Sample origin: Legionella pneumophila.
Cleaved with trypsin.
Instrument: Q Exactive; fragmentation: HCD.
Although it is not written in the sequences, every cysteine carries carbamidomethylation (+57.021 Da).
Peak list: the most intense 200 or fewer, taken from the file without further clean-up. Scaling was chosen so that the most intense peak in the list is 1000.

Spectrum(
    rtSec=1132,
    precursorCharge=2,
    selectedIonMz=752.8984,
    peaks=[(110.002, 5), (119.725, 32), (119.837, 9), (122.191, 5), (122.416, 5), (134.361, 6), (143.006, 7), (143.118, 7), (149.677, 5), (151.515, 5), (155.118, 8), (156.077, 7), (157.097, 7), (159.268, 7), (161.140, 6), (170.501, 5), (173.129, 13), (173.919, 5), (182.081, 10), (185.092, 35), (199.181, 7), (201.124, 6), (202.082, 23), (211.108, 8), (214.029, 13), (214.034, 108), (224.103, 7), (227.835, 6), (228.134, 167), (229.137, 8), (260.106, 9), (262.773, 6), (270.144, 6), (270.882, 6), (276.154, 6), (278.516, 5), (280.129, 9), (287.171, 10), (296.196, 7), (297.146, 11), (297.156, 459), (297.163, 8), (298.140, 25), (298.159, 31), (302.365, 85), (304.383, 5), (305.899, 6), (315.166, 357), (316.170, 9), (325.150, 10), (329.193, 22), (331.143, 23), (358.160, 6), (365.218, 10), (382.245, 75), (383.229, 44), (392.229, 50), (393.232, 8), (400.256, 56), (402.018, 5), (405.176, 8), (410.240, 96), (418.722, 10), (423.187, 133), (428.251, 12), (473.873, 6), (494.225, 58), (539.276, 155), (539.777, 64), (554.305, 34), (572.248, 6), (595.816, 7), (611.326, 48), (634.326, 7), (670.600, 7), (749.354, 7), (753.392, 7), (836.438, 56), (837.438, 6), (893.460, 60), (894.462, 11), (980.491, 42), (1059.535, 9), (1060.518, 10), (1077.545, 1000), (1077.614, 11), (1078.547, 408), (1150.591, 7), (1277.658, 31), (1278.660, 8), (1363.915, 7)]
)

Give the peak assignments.
329.193 is y3 +GPR, 554.305 is y5 +PQ, 611.326 is y6 +G, 836.438 is y8 +PQ, 418.722 is y8++, 893.460 is y9 +G, 980.491 is y10 +S, 1077.545 is y11 +P, 539.276 is y11++, 595.816 is y12++ +I, 1277.658 is y13 +S, 228.134 is b2 +IN, 315.166 is b3 +S, 428.251 is b4 +I, 1059.535 is y11-H2O, 1060.518 is y11-NH3, 211.108 is b2-NH3, 297.156 is b3-H2O, 298.140 is b3-NH3, 410.240 is b4-H2O, 287.171 is a3, 400.256 is a4, 157.097 is int(PS-CO), 173.129 is int(SI-CO), 185.092 is int(PS), 201.124 is int(SI), 202.082 is int(NS), 229.137 is b2 isotope, 298.159 is b3-H2O isotope, 316.170 is b3 isotope, 539.777 is y11++ isotope, 837.438 is y8 isotope, 894.462 is y9 isotope, 1078.547 is y11 isotope, 1278.660 is y13 isotope

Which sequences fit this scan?
1. INSIPSGPQGPQGPR (0.99)

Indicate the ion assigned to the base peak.
At m/z 1077.545 the ion is y11, which denotes the last 11 residues (PSGPQGPQGPR), charge 1+.

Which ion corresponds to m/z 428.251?
m/z 428.251, ion b4, the first 4 residues (INSI), charge 1+.

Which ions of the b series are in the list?
b2, b3 and b4.

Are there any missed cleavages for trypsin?
No missed cleavages.